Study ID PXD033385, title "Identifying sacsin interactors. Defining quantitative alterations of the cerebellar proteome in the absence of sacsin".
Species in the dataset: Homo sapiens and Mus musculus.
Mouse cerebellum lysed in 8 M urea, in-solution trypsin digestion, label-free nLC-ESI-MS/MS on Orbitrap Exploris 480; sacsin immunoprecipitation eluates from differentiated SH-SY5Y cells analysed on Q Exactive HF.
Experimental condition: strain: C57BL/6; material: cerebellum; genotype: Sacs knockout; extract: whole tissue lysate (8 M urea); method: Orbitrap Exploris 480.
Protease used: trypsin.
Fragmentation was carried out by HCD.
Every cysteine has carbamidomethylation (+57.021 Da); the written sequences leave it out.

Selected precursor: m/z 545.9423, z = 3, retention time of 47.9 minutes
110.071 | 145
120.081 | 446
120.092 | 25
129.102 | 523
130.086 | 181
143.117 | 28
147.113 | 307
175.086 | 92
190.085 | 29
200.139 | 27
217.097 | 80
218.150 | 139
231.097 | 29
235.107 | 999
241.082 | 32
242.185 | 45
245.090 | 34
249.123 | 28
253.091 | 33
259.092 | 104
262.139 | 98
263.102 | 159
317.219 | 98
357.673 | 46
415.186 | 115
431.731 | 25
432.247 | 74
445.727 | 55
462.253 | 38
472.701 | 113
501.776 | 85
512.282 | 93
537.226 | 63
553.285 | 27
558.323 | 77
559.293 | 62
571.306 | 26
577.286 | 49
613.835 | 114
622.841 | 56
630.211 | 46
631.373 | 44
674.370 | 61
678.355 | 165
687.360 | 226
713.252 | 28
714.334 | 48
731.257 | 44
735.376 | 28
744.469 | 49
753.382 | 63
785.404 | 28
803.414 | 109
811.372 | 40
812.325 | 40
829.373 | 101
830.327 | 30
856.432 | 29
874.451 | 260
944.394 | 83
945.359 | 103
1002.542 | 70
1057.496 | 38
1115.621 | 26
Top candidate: DFEELKAEEIDVAK
Confidence in the match: 99%
Alternatives: none found
Mass error: +0.7 ppm
Protein match: Microtubule-associated protein 1B (Map1b, P14873)
Residues: 836-849
Organism: Mus musculus
Order not fixed by the main ion series: D1-F2, E9-I10
Marked peaks:
120.081: F immonium
129.102: y1-H2O
130.086: y1-NH3
147.113: y1
200.139: y2-H2O
218.150: y2
231.097: int EE-CO
235.107: a2
241.082: int EE-H2O
242.185: int LK
245.090: b2-H2O
259.092: int EE
263.102: b2
317.219: y3
432.247: y4
501.776: y9^2+
558.323: y10^2+
613.835: y11-H2O^2+
622.841: y11^2+
674.370: y6
678.355: y12-H2O^2+
687.360: y12^2+
785.404: y7-H2O
803.414: y7
856.432: y8-H2O
874.451: y8
1002.542: y9
1115.621: y10